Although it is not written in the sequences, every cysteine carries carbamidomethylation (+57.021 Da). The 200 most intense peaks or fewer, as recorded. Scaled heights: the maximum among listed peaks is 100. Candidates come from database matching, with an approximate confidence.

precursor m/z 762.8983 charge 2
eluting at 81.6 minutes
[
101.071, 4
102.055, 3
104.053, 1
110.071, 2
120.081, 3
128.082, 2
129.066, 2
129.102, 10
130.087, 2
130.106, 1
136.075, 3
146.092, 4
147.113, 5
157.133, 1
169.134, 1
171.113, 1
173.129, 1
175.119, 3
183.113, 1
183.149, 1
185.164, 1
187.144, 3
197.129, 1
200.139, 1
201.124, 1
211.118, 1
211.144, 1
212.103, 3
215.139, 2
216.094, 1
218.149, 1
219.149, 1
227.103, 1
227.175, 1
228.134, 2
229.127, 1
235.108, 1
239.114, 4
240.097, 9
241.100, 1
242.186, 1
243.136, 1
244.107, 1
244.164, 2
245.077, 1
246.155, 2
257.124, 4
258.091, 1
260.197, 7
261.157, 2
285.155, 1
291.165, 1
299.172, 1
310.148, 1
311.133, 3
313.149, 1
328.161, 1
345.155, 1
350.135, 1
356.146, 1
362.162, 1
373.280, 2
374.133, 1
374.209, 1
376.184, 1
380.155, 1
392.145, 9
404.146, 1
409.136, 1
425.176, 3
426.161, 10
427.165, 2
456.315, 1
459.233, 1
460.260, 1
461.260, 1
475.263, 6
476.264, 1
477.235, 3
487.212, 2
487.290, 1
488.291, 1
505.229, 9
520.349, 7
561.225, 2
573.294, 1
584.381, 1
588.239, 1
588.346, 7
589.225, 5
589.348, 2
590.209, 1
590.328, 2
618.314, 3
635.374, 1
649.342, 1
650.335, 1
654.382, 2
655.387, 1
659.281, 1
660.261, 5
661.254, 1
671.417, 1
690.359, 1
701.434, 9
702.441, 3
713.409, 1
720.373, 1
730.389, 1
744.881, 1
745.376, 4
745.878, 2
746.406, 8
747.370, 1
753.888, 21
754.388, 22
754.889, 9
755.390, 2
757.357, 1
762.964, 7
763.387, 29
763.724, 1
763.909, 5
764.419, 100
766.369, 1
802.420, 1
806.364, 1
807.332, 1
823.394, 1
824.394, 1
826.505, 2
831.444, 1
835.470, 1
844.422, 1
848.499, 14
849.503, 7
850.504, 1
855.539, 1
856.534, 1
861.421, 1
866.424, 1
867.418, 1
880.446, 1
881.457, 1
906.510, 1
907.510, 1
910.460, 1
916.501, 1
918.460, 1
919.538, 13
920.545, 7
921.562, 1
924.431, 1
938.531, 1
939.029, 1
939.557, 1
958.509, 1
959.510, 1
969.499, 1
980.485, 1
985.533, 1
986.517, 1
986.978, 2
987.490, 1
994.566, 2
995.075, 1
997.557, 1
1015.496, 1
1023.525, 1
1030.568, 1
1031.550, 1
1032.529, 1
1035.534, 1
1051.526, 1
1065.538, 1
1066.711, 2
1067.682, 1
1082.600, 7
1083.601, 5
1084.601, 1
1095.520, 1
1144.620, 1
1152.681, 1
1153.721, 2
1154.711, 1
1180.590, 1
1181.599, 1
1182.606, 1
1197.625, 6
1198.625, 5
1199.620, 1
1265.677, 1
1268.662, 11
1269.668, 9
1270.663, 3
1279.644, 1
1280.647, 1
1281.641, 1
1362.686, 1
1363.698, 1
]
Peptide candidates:
1) QQADYAFLLTQAR	0.90
PTMs: none; Precursor mass error: +5.8 ppm; Share of listed intensity explained: 42%; Bond coverage: 10 of 12; Neutral mass: 1523.782 Da; Order not fixed by the main ion series: T10-Q11
Marked peaks: 175.119 (y1) | 246.155 (y2) | 475.263 (y4) | 588.346 (y5) | 701.434 (y6) | 848.499 (y7) | 919.538 (y8) | 1082.600 (y9) | 1197.625 (y10) | 1268.662 (y11) | 257.124 (b2) | 328.161 (b3) | 1180.590 (y10-NH3) | 239.114 (b2-H2O) | 240.097 (b2-NH3) | 310.148 (b3-H2O) | 311.133 (b3-NH3) | 425.176 (b4-H2O) | 426.161 (b4-NH3) | 588.239 (b5-H2O) | 589.225 (b5-NH3) | 659.281 (b6-H2O) | 660.261 (b6-NH3) | 807.332 (b7-NH3) | 101.071 (a1) | 229.127 (a2) | 753.888 (p-H2O^2) | 187.144 (internal-LT-CO) | 197.129 (internal-LT-H2O) | 215.139 (internal-LT) | 227.175 (internal-LL) | 235.108 (internal-YA) | 261.157 (internal-FL) | 350.135 (internal-ADY) | 120.081 (imm F) | 136.075 (imm Y) | 241.100 (b2-NH3 13C) | 427.165 (b4-NH3 13C) | 476.264 (y4 13C) | 589.348 (y5 13C) | 702.441 (y6 13C) | 754.388 (p-H2O^2 13C) | 754.889 (p-H2O^2 13C2) | 755.390 (p-H2O^2 13C3) | 849.503 (y7 13C) | 850.504 (y7 13C2) | 920.545 (y8 13C) | 1083.601 (y9 13C) | 1084.601 (y9 13C2) | 1181.599 (y10-NH3 13C) | 1182.606 (y10-NH3 13C2) | 1198.625 (y10 13C) | 1199.620 (y10 13C2) | 1269.668 (y11 13C) | 1270.663 (y11 13C2)

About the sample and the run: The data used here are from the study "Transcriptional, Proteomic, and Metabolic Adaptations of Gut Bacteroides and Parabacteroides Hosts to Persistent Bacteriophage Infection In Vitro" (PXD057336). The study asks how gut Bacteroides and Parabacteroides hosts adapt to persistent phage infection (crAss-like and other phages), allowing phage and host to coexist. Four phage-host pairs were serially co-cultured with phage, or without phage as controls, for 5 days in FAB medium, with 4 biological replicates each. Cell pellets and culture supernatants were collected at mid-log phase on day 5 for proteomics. Proteins were digested with trypsin. Fragmentation by HCD; spectra measured on Orbitrap Exploris 480.